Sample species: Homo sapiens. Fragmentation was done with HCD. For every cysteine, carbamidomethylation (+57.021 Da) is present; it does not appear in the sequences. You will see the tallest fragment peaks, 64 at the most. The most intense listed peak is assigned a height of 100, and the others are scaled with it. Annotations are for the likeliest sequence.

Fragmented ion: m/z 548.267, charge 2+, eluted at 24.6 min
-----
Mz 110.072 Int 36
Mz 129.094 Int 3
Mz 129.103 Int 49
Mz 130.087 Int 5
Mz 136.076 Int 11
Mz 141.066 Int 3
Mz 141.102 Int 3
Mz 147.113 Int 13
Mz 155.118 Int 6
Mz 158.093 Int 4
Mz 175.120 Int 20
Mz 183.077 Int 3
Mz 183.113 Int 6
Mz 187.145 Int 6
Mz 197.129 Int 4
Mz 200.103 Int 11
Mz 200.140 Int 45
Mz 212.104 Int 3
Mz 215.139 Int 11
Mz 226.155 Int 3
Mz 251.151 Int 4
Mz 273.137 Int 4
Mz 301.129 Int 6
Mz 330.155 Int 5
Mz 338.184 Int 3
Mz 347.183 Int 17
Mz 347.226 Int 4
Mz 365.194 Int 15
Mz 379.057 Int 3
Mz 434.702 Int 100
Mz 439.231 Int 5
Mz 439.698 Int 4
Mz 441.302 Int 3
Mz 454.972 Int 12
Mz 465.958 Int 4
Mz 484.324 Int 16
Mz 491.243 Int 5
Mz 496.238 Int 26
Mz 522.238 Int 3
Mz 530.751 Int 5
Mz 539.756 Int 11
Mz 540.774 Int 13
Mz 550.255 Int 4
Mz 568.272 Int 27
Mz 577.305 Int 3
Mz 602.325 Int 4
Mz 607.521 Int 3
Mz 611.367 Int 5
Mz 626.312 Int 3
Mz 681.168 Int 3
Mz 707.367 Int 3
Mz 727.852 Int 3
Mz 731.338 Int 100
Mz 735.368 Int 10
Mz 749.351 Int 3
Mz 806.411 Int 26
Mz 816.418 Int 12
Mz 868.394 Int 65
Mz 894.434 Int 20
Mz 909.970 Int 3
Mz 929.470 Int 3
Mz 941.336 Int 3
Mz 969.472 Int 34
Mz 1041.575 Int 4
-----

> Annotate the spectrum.
175.120: y1 +R, 338.184: y2 +Y, 439.231: y3 +T, 568.272: y4 +E, 731.338: y5 +Y, 868.394: y6 +H, 434.702: y6++, 491.243: y7++ +I, 365.194: b3 +NIH, 158.093: y1-NH3, 550.255: y4-H2O, 347.183: b3-H2O, 200.140: a2, 539.756: parent-NH3++, 251.151: IH internal, 273.137: HY-CO internal, 301.129: HY internal, 110.072: H immonium, 136.076: Y immonium

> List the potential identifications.
NIHYETYR (99%)

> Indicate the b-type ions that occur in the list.
b3.

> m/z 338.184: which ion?
m/z 338.184, ion y2, the last 2 residues (YR), charge 1+.